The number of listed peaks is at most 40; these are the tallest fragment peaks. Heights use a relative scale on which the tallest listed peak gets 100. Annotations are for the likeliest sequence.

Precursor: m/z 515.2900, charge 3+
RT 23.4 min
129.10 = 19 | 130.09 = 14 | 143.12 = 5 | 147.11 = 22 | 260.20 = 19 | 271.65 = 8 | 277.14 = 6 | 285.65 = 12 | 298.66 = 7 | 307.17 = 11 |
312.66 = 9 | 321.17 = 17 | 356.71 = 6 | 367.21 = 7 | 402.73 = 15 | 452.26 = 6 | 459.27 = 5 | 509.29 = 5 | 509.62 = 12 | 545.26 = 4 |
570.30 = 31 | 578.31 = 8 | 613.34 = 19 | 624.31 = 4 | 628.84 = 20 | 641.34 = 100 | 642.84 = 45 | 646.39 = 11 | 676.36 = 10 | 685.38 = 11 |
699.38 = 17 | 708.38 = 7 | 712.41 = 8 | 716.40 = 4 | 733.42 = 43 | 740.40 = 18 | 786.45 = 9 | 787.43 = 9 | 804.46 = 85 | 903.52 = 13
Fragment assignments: 147.11 = y1 | 260.20 = y2 | 646.39 = y5 | 733.42 = y6 | 367.21 = y6++ | 804.46 = y7 | 402.73 = y7++ | 903.52 = y8 | 452.26 = y8++ | 570.30 = b5 | 285.65 = b5++ | 641.34 = b6 | 321.17 = b6++ | 740.40 = b7 | 578.31 = b11++ | 642.84 = b12++ | 699.38 = b13++ | 129.10 = y1-H2O | 130.09 = y1-NH3 | 716.40 = y6-NH3 | 786.45 = y7-H2O | 787.43 = y7-NH3 | 277.14 = b5-NH3++ | 624.31 = b6-NH3 | 312.66 = b6-NH3++ | 613.34 = a6 | 712.41 = a7 | 509.29 = precursor-H2O+++ | 509.62 = precursor-NH3+++
Assignment: VREGQAVASTRELK (confidence 99%)
Modifications: none; Calculated monoisotopic mass: 1542.8478 Da; Error: +0.2 ppm; Intensity explained: 86%; Cleavages seen: 8 of 13; Protein match: EVI5-like protein (EVI5L, Q96CN4); Taxon: Homo sapiens; Measured neutral mass: 1542.848 Da; Order not shown by the fragments: V1-Q5, T10-R11

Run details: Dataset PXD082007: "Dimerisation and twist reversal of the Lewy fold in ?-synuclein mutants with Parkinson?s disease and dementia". The sample analysed here came from Homo sapiens. Experimental condition: material: brain; extract: sarkosyl-insoluble fraction; method: label-free LC-MS/MS, Q Exactive Plus. Peptides were produced with trypsin as the protease. Frag. method: HCD.